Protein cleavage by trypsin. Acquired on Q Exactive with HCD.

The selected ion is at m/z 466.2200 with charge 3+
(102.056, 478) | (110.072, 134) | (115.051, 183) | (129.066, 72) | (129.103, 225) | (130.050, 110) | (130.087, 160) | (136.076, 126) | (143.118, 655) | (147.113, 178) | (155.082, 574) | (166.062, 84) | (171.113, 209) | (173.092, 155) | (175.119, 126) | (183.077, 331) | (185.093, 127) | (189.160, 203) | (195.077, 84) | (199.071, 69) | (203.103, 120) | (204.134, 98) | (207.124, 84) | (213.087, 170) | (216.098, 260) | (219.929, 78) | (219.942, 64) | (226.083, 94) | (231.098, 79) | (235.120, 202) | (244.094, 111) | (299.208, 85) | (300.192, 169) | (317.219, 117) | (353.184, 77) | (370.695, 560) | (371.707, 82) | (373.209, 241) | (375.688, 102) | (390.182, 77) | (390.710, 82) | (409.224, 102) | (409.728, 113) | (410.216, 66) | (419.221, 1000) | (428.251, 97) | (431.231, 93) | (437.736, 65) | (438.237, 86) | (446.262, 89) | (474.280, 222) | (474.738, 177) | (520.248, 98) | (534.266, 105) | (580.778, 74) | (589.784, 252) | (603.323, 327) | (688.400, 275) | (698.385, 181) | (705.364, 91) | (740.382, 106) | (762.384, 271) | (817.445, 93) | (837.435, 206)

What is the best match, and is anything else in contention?
EAETEPHEGK(gg)R
Confidence: 99%
Other possibilities: none close

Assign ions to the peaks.
102.056 a1; 110.072 imm. H; 173.092 a2; 175.119 y1; 183.077 b2-H2O; 370.695 y5^2; 410.216 y6-H2O^2; 419.221 y6^2; 474.280 y3; 474.738 y7-H2O^2; 534.266 y8^2; 589.784 y9-H2O^2; 603.323 y4; 740.382 y5; 837.435 y6

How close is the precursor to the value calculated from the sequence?
By calculation the m/z is 466.2199, which means an error of +0.2 ppm.

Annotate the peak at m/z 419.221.
m/z 419.221 is y6^2: the last 6 residues (PHEGKR), charge 2+.